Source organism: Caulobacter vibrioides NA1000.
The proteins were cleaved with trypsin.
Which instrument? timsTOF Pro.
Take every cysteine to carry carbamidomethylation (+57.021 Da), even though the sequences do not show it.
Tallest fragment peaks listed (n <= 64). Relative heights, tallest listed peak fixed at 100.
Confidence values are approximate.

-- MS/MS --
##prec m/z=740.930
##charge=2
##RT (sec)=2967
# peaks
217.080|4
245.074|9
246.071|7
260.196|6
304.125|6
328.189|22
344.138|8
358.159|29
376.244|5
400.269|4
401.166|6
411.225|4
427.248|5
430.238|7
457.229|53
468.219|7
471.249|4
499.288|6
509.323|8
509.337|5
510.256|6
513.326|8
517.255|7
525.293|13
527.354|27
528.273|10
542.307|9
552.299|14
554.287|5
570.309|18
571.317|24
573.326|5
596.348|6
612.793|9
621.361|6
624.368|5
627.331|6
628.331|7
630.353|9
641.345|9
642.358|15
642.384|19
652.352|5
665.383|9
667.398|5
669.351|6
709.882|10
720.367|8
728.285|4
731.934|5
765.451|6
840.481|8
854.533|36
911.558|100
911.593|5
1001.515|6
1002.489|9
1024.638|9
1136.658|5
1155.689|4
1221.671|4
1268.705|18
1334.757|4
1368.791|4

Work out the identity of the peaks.
260.196 y(2), 328.189 b(3), 358.159 int(DEL), 411.225 int(VDPV), 457.229 b(4), 527.354 y(5), 552.299 b(5)-H2O, 570.309 b(5), 624.368 y(6)-H2O, 627.331 b(6), 642.384 y(6), 731.934 p-H2O++, 854.533 y(8), 911.558 y(9), 1024.638 y(10), 1136.658 y(11)-NH3, 1221.671 b(12), 1268.705 y(12), 1334.757 b(13)

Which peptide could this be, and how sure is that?
LVDELGLVDPVALK, high, 99%

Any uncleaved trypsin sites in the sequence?
Missed sites: 0.

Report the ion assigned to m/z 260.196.
The peak at m/z 260.196 comes from y(2), that is, the last 2 residues (LK), charge 1+.

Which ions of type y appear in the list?
y2, y5, y6, y8, y9, y10 and y12.

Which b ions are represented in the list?
b3, b4, b5, b6, b12 and b13.